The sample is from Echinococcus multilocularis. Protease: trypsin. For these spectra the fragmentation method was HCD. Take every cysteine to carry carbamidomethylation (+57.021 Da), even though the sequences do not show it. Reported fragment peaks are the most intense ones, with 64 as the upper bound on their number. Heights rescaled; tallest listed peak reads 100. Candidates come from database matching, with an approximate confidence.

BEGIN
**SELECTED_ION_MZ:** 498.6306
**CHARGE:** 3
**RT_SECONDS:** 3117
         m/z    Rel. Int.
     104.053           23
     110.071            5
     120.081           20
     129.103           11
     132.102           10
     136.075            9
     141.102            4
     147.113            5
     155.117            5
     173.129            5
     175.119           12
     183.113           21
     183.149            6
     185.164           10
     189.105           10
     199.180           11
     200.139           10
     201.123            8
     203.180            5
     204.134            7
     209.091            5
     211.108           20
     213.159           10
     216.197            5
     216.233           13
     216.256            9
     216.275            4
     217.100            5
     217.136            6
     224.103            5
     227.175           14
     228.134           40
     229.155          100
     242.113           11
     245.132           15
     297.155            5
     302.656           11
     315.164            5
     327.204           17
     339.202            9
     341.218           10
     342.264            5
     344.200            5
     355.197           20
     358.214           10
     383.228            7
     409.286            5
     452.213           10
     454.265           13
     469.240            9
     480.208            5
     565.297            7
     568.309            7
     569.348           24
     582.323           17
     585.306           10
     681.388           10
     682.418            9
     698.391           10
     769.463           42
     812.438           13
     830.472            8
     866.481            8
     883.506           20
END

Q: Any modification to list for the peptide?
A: No reportable modification.

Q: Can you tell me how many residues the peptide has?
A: 14 residues in total.

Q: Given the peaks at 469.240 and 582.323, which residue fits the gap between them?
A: gap=113.083; residue=leucine or isoleucine (L/I); residue mass=113.084

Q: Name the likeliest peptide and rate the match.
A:
1) INPSGIVMLIVQPL (secure, 98%)

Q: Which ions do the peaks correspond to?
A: M immonium at 104.053; y_1+ at 132.102; a_2+ at 200.139; b_2-NH3+ at 211.108; internal PSG-H2O at 224.103; b_2+ at 228.134; y_2+ at 229.155; internal PSG at 242.113; y_3-H2O+ at 339.202; internal IVQ at 341.218; internal IVM at 344.200; internal PSGI at 355.197; internal MLI at 358.214; b_5-NH3+ at 452.213; internal PSGIV at 454.265; b_5+ at 469.240; b_6-NH3+ at 565.297; b_6+ at 582.323; internal PSGIVM at 585.306; b_7+ at 681.388; b_8+ at 812.438

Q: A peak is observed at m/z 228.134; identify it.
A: Identity of m/z 228.134: b_2+ - the first 2 residues (IN), charge 1+.